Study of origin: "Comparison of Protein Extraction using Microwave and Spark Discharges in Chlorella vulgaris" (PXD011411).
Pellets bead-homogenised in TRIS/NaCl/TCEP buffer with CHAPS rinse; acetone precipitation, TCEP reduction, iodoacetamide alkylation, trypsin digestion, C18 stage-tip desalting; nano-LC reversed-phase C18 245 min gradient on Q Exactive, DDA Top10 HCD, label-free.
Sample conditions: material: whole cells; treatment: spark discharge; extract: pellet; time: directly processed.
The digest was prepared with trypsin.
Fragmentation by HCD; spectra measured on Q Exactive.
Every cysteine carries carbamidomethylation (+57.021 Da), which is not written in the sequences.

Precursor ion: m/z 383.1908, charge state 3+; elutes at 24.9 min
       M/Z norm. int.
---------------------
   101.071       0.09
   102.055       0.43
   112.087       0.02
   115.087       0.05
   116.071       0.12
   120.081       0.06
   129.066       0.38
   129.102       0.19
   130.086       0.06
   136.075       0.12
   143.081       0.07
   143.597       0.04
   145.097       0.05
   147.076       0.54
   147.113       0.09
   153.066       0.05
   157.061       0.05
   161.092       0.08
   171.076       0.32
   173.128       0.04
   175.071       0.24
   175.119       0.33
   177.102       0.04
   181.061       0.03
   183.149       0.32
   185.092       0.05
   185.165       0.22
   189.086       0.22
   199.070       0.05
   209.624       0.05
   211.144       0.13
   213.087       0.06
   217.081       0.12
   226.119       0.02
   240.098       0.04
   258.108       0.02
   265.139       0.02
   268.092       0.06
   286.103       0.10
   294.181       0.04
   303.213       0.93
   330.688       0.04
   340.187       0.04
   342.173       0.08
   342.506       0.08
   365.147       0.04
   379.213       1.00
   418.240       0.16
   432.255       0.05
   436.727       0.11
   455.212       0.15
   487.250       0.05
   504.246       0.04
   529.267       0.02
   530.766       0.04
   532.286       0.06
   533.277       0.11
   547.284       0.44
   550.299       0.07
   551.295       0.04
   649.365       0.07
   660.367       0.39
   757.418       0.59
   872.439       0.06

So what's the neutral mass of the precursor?
1146.551 Da; that is (m/z − 1.00728) times 3.

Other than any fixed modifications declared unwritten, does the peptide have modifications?
No, nothing to report.

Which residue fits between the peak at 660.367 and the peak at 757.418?
The observed gap, 97.051, agrees with the residue mass of proline (P), 97.053.

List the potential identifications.
- SSTDPLEDKR (confident, 99%)

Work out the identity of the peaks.
y(1)+ = 175.12; y(2)+ = 303.21; y(3)+ = 418.24; y(3)++ = 209.62; y(4)+ = 547.28; y(5)+ = 660.37; y(5)++ = 330.69; y(6)+ = 757.42; y(6)++ = 379.21; y(7)+ = 872.44; y(7)++ = 436.73; y(8)++ = 487.25; y(9)++ = 530.77; b(2)+ = 175.07; y(2)-NH3++ = 143.60; y(4)-H2O+ = 529.27; y(4)-H2O++ = 265.14; b(2)-H2O+ = 157.06; b(3)-H2O+ = 258.11; a(2)+ = 147.08; int. ST-CO = 161.09; int. ST-H2O = 171.08; int. PL-CO = 183.15; int. DP-CO = 185.09; int. ST = 189.09; int. TD-H2O = 199.07; int. PL = 211.14; int. DP = 213.09; int. TD = 217.08; int. PLE = 340.19; int. DPLE = 455.21; imm. E = 102.06; imm. R-NH3 = 112.09

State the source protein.
CP12 domain-containing protein (D9Q98_003422, A0A9D4TT36), residues 83 to 92.

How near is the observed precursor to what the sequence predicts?
Theory gives m/z 383.1912; the error is then -1.0 ppm.

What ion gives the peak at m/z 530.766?
Peak at m/z 530.766, assigned y(9)++: the last 9 residues (STDPLEDKR), charge 2+.